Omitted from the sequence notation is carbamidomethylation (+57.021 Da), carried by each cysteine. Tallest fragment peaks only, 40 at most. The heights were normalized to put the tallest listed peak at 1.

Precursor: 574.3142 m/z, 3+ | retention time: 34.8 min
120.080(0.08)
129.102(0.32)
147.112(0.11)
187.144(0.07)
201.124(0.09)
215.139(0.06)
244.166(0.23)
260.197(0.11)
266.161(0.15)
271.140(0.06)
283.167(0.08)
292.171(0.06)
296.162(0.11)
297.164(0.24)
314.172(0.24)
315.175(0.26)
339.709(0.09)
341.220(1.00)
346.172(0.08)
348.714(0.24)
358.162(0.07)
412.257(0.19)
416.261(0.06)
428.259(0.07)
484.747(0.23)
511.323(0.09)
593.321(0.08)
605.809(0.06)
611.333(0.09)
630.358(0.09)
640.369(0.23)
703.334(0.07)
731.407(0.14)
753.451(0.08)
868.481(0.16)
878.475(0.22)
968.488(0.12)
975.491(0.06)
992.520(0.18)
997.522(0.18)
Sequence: HKPFTIEDIEVAPPK, secure
Mass error: +0.7 ppm
Matched intensity: 64%
Backbone bonds with an ion: 11 of 14
Protein's organism: Mus musculus
Neutral mass: 1719.921 Da
Peptide ends: one end was not made by the enzyme
What each peak is:
147.112	y1
244.166	y2
341.220	y3
412.257	y4
511.323	y5
640.369	y6
753.451	y7
868.481	y8
997.522	y9
266.161	b2
611.333	b5
968.488	b8
484.747	b8 2+
605.809	b10 2+
129.102	y1-H2O
593.321	b5-H2O
297.164	b5-H2O 2+
187.144	int(TI-CO)
215.139	int(TI)
358.162	int(IED)
703.334	int(PFTIED)
120.080	Imm-F

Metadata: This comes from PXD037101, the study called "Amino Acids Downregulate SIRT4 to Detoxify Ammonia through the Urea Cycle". The sample comes from Mus musculus. Recorded for this sample: material: liver; extract: carbamyl-lysine peptide immunoenrichment. Digestion was done with trypsin. Instrument and fragmentation method: Orbitrap Fusion Lumos, HCD.